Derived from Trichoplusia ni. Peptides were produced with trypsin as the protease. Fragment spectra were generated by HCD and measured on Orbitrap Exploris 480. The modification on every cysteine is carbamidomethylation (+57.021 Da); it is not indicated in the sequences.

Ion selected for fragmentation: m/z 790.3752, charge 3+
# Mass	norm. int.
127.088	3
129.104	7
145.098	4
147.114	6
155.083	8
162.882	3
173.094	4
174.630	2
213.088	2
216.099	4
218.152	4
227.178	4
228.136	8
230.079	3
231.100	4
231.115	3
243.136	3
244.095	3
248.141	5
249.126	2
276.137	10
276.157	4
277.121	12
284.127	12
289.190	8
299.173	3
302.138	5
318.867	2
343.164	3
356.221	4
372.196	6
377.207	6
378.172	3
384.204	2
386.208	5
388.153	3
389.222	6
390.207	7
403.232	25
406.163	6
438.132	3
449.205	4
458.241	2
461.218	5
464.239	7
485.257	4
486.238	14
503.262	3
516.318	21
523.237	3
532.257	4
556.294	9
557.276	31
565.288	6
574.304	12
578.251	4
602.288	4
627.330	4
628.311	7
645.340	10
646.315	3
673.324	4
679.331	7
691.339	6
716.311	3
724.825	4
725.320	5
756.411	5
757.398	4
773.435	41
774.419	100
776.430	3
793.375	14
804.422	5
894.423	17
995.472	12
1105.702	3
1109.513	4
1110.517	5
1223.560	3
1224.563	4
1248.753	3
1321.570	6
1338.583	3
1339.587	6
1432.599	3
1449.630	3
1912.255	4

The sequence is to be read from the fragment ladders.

Precursor m/z 790.3752, charge 3+, neutral mass 2368.104 Da.

y series | from C-terminus | start H2O + H+ (19.018):
y1 147.114: +128.096 = K
y2 276.157: +129.043 = E
y3 377.207: +101.050 = T
y4 464.239: +87.032 = S
y5 565.288: +101.049 = T
y6 679.331: +114.043 = N
y7 793.375: +114.044 = N
y8 894.423: +101.048 = T
y9 995.472: +101.049 = T
y10 1109.513: +114.041 = N
y11 1223.560: +114.047 = N
y12 1338.583: +115.023 = D
From the final y ion to the whole peptide (MH+): 1030.53 = a stretch of undetermined residues

The b series is read from the N-terminus and starts from a proton (1.007):
b2 173.094: +172.087 = maybe A + T; order not shown
b3 302.138: +129.044 = E
b4 449.205: +147.067 = F
b5 578.251: +129.046 = E
b6 691.339: +113.088 = L/I
b7 804.422: +113.083 = L/I

From b 804.422, y 1338.583 and the neutral mass: 227.11 = maybe L/I + N, or Q + V; order not shown

Sequence with mass gaps: [172.087]EFELL[227.11]DNNTTNNTSTEK. L is written for L/I.

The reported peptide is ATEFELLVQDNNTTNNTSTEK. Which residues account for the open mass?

172.087 Da is AT, whose residues add up to 172.085.
227.11 Da is VQ, whose residues add up to 227.127.
The peptide's calculated mass is 2368.103 Da.

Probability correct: 0.99
Identified fragments: 894.423 [y8], 793.375 [y7], 995.472 [y9], 284.127 [b3-18], 155.083 [b2-18], 390.207 [internal FEL], 679.331 [y6], 464.239 [y4], 129.104 [y1-18], 691.339 [b6], 1321.570 [y12-17], 565.288 [y5], 406.163 [internal EFE], 372.196 [internal FEL-18], 147.114 [y1], 377.207 [y3], 1110.517 [y10 isotope], 725.320 [y13-17^2], 302.138 [b3], 804.422 [b7], 673.324 [b6-18], 1109.513 [y10], 276.157 [y2], 1224.563 [y11 isotope], 724.825 [y13-18^2], 356.221 [internal ELL], 449.205 [b4], 173.094 [b2], 145.098 [a2], 578.251 [b5], 388.153 [internal EFE-18], 1449.630 [y13-17], 343.164 [internal VQD], 776.430 [a7], 1338.583 [y12], 1223.560 [y11], 378.172 [internal TEF]